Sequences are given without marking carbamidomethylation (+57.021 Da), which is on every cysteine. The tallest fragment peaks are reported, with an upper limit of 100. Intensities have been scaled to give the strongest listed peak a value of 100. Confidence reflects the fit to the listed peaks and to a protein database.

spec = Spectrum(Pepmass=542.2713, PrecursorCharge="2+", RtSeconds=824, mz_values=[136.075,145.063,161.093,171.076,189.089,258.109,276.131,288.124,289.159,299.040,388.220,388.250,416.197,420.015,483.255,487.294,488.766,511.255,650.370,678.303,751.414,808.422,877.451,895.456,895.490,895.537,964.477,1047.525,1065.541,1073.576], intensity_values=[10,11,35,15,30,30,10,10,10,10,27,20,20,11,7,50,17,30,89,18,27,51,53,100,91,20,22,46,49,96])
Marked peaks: 289.159 y2, 388.220 y3, 487.294 y4, 650.370 y5, 751.414 y6, 808.422 y7, 895.456 y8, 189.089 b2, 877.451 y8-18, 964.477 y9-18, 483.255 y9-17(2+), 171.076 b2-18, 258.109 b3-18, 678.303 b7-18, 161.093 a2, 145.063 SG internal, 136.075 Y immonium
Proposed peptide: TSSGTYVVNR [confident, 99%]
Formula: C45H74N14O17
Theoretical neutral mass: 1082.5356 Da
Intensity explained: 58%
Bond coverage: 7 of 9
Taxon: Opisthorchis viverrini
Observed mass: 1082.528 Da
Order not shown by the fragments: T1-S2, N9-R10

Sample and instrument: The biological source of the sample is Opisthorchis viverrini. The study characterises the proteome of purified 120k extracellular vesicles secreted by adult Opisthorchis viverrini liver flukes. The vesicles were split by sequential extraction into surface peptides released by trypsin shaving, intravesicular cargo proteins and membrane proteins. Cargo and membrane proteins were each run on a gel and cut into five slices. Vesicles from adult fluke culture medium purified by ultracentrifugation and an iodixanol gradient; trypsin shaving, sonication cargo release, Triton/SDS membrane solubilisation; in-gel digestion (5 slices); Eksigent nanoLC C18, TripleTOF 6600, positive mode, information-dependent acquisition. The sample: material: 120k extracellular vesicles from adult worm excretory/secretory products; medium: RPMI 1640 with 1% glucose; extract: intravesicular cargo proteins (sonication release); fraction: gel slice 3. Digestion was done with trypsin. Tandem mass spectra were obtained on TripleTOF 6600.